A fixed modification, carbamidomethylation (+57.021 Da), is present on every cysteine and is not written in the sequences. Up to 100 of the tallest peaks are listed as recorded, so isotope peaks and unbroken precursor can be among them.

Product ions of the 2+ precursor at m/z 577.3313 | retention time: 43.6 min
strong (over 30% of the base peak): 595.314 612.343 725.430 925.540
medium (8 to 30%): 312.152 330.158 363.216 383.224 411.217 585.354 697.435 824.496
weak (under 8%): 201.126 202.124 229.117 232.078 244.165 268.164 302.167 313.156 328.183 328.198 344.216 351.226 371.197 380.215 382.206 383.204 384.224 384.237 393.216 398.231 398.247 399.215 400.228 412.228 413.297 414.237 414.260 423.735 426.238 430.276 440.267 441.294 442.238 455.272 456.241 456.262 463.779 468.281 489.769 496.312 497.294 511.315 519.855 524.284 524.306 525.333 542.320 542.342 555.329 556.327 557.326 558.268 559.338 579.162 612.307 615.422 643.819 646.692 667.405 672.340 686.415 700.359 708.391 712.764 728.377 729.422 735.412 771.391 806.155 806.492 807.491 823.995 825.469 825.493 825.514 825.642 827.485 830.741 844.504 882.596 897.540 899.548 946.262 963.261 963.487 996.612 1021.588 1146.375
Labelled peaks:
ion	m/z
a2	201.126
b2	229.117
a3	302.167
b3-H2O	312.152
b3-H2O 13C	313.156
y7++	363.216
b4-H2O	411.217
y4	442.238
b5-H2O	524.306
b5	542.320
y5	555.329
y5 13C	556.327
y6-NH3	595.314
y6	612.343
y7-NH3	708.391
y7	725.430
y8-H2O	806.492
y8	824.496
y8 13C	825.493
y9	925.540
y10-NH3	1021.588
Interpretation: DLTVLGLGLD[Dehydrated]R, 85%
Mods: dehydration on D10
Molecular formula: C51H88N14O16
Mass error: -1.9 ppm
Explained intensity: 52%
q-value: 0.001
Protein match: TonB-dependent receptor (CCNA_03023, A0A0H3CAJ6)
Species: Caulobacter vibrioides
Order taken from the database: D1-L2, G8-R11

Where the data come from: Sample source (organism): Caulobacter vibrioides NA1000. Recorded for this sample: strain: NA1000; material: whole cells. Digest: trypsin. Acquisition was done on timsTOF Pro.